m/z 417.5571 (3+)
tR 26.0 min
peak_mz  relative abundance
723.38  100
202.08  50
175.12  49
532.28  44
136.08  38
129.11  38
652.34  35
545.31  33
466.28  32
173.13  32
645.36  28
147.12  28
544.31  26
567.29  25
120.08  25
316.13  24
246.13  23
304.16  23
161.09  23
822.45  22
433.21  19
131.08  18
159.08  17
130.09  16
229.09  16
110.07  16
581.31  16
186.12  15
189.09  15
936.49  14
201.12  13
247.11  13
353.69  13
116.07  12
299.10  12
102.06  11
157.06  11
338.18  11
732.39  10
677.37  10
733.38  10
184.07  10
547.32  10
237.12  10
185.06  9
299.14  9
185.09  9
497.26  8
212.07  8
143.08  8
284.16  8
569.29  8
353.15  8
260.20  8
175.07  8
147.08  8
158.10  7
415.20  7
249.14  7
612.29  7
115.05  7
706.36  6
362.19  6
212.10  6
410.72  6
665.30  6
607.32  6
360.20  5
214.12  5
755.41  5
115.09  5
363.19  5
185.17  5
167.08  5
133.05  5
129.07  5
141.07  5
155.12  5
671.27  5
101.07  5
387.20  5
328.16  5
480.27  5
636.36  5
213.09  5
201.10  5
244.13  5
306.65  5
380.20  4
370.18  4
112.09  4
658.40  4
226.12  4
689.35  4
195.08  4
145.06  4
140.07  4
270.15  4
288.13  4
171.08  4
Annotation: immonium Y 136.08, a2 173.13, y1 175.12, b2 201.12, SNN internal 316.13, NNV internal 328.16, y2 338.18, y6++ 362.19, SNNV internal 415.20, y3 466.28, y10++ 569.29, y4 581.31, y5 652.34, y6-NH3 706.36, y6 723.38, y7 822.45, y8 936.49
Putative peptide: ISNNVAADKYR - very strong
Theoretical neutral mass: 1249.6415 Da
Backbone bonds with an ion: 10 of 10
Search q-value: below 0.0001
Species: Candida albicans
Order not shown by the fragments: none

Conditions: The analysed material came from Candida albicans. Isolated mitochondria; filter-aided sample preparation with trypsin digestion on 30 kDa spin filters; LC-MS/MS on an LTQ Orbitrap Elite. Experimental condition: material: isolated mitochondria; extract: FASP trypsin digest. The peptides result from digestion with trypsin. MS/MS on LTQ Orbitrap Elite, fragmentation by HCD.